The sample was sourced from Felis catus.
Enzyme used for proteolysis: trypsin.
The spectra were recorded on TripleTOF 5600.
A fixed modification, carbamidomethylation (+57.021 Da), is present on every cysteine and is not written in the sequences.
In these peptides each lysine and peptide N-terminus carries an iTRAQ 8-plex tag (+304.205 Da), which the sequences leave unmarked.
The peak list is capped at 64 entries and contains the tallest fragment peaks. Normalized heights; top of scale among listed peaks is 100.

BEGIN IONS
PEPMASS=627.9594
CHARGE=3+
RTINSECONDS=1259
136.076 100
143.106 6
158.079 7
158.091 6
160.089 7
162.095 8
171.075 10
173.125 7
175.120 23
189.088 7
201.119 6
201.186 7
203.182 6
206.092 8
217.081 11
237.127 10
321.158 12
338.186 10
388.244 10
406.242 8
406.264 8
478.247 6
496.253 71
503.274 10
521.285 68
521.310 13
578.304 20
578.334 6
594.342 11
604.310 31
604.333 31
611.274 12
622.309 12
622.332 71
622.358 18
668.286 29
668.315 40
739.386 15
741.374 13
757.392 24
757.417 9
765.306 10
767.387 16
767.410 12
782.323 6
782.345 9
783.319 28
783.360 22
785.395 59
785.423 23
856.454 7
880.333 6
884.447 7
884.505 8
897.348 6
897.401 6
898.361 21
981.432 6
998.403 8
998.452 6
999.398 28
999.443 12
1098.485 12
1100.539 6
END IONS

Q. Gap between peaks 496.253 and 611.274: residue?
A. Gap 115.021: aspartate (D), residue mass 115.027.

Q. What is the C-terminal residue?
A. Residue: arginine (R).

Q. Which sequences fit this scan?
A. TDTYVTDNGDGTYR (secure)

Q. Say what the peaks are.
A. imm(Y) = 136.08 | b3 = 622.33 | y4 = 496.25 | b2 = 521.29 | b4 = 785.40 | b3-H2O = 604.33 | y1 = 175.12 | b4-H2O = 767.39 | y2-NH3 = 321.16 | y5 = 611.27 | a3 = 594.34 | int(DT) = 217.08 | y2 = 338.19 | b2-H2O = 503.27 | y7-NH3 = 765.31 | y7 = 782.35 | b1 = 406.26 | y9 = 998.40 | int(DT-CO) = 189.09 | b7 = 1100.54 | y4-H2O = 478.25 | y8-NH3 = 880.33 | y1-NH3 = 158.09